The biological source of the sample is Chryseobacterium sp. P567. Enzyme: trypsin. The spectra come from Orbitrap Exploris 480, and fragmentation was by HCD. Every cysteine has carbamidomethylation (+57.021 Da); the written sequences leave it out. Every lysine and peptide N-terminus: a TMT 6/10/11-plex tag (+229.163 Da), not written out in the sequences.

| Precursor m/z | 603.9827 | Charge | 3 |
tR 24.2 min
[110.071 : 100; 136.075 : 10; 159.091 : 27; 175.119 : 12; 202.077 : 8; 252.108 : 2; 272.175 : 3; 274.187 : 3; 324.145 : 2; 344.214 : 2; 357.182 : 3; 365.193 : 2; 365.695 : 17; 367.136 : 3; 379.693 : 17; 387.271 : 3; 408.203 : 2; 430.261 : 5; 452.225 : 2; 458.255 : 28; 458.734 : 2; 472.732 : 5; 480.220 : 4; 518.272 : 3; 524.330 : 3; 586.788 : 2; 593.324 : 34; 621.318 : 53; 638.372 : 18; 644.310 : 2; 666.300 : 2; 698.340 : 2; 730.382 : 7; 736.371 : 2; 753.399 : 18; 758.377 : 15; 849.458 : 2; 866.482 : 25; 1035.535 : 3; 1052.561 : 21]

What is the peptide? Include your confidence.
1. GGNYHWIDNHLVR - confident

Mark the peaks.
110.07 imm H
621.32 b4
593.32 a4
458.26 b3
159.09 imm W
866.48 y7
1052.56 y8
638.37 y5
753.40 y6
379.69 b5²⁺
758.38 b5
175.12 y1
136.08 imm Y
730.38 a5
472.73 b6²⁺
430.26 a3
480.22 int IDNH
524.33 y4
518.27 y8-NH3²⁺
387.27 y3
1035.54 y8-NH3
367.14 int DNH
274.19 y2
586.79 b8²⁺
849.46 y7-NH3
736.37 y6-NH3
252.11 int NH
344.21 b2
365.19 int NHL
324.15 int HW

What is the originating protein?
Phosphoheptose isomerase (EG352_22690, A0A1Z3VY43, Chryseobacterium indologenes), residues 98 to 110; the same sequence is also encoded elsewhere (other genes: 4).